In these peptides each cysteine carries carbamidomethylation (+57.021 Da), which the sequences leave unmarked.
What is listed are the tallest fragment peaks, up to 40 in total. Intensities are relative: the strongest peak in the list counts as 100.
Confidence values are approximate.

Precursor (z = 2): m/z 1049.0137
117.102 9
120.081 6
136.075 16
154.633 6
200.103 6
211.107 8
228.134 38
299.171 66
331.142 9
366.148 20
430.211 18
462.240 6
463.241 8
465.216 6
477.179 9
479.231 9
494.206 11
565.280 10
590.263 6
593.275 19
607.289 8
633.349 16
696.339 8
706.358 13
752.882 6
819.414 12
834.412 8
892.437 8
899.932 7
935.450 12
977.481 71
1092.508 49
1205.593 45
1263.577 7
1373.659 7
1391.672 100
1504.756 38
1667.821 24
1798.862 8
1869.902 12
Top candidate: VQAMYIWIDGTGEGLRCK
Reliability: very strong
Elemental formula: C92H145N25O27S2
Theoretical neutral mass: 2096.0183 Da
Error: -2.6 ppm
Intensity explained: 92%
Backbone bonds with an ion: 11 of 17
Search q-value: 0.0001
Source protein: Glutamine synthetase (GLUL, P15104)
Observed mass: 2096.013 Da
Fragment assignments: immonium Y = 136.075; internal-QA = 200.103; b2-NH3 = 211.107; b2 = 228.134; b3 = 299.171; internal-QAM = 331.142; internal-AMY = 366.148; b4 = 430.211; y3 = 463.241; internal-AMYI = 479.231; internal-QAMY = 494.206; a5 = 565.280; b5 = 593.275; y5 = 633.349; y12++ = 696.339; b6 = 706.358; y13++ = 752.882; y7 = 819.414; y14++ = 834.412; b7 = 892.437; y15++ = 899.932; y16++ = 935.450; y9 = 977.481; y10 = 1092.508; y11 = 1205.593; y12-H2O = 1373.659; y12 = 1391.672; y13 = 1504.756; y14 = 1667.821; y15 = 1798.862; y16 = 1869.902

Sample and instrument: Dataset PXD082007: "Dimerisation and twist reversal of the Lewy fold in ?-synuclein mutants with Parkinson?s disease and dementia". The material is from Homo sapiens. Sample conditions: material: brain; extract: sarkosyl-insoluble fraction; method: label-free LC-MS/MS, Q Exactive Plus. Proteolysis: trypsin. Fragment ions were generated by HCD.